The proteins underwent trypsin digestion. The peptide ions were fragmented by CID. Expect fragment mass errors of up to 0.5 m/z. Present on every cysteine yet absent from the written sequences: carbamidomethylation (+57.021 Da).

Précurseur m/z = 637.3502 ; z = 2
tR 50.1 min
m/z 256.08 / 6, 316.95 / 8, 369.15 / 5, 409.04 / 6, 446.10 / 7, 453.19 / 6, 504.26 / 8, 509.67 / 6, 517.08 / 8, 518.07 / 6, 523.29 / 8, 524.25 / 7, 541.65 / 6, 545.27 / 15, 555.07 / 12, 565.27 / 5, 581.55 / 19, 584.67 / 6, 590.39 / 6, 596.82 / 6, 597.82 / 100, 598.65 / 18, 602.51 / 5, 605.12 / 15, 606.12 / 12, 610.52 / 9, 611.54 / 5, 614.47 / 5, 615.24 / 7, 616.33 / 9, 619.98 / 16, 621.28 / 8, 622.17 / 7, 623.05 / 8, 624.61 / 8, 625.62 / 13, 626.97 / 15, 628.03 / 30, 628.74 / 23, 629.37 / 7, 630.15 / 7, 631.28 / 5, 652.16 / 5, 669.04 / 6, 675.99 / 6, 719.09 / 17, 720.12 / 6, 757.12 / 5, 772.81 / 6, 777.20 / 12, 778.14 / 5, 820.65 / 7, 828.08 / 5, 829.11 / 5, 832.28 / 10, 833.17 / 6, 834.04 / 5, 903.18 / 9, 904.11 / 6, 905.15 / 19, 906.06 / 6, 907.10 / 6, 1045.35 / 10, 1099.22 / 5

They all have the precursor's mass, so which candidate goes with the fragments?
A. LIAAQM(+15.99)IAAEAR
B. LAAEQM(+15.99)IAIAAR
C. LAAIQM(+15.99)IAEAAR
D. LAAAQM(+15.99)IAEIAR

Candidate C: LAAIQM(+15.99)IAEAAR. Matched b and y ions per candidate: 11 for A, 6 for B, 14 for C and 5 for D.

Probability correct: 99%
Marked peaks:
p-18^2 628.03
y8 905.15
y10^2 545.27
y7 777.20
y5 517.08
y3 316.95
y4 446.10
b3 256.08
y8^2 453.19
y9^2 509.67
y8 M+1 906.06
b4 369.15
b7 757.12
y7 M+1 778.14